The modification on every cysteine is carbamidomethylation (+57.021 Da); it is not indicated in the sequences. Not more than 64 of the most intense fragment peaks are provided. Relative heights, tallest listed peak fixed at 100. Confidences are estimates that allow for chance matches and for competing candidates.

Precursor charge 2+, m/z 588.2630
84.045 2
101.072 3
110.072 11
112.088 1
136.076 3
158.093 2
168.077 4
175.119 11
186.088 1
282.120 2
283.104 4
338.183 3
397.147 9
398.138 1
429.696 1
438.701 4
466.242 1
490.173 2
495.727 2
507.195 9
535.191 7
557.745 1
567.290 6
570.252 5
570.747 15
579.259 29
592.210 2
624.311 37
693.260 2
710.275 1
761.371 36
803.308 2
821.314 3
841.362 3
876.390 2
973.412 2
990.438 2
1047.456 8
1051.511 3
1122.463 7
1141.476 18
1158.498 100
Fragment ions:
y_1 +R	175.119
y_2 +Y	338.183
y_3 +Q	466.242
y_4 +T	567.290
y_5 +G	624.311
y_6 +H	761.371
y_7 +D	876.390
y_7++	438.701
y_8 +N	990.438
y_8++	495.727
y_9 +G	1047.456
b_2 +QG	186.088
y_7-H2O++	429.696
y_8-NH3	973.412
b_2-H2O	168.077
b_3-H2O	282.120
b_3-NH3	283.104
b_4-H2O	397.147
b_5-NH3	535.191
b_6-NH3	592.210
b_7-NH3	693.260
b_8-NH3	821.314
a_1	101.072
a_2	158.093
p-H2O++	579.259
immonium Q-NH3	84.045
immonium H	110.072
immonium R-NH3	112.088
immonium Y	136.076
Leading candidate: QGNDHGTQYR (very high, 99%)
Mods: none; Formula: C47H70N18O18; Calculated mass: 1174.5115 Da; Precursor mass error: -0.1 ppm; Bonds covered: 9 of 9; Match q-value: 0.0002; Protein's organism: Enterobacter cloacae; Neutral mass: 1174.511 Da

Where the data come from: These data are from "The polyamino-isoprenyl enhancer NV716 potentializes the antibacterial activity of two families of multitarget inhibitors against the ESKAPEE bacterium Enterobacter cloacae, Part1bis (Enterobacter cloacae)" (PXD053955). Material from Enterobacter cloacae was analysed. Sample conditions: strain: ATCC 23355; material: cell lysate; extract: streptavidin enrichment of click-labelled proteins. enzyme=trypsin. Which instrument? Q Exactive Plus. Note that fragments of known charge are reported as if singly charged.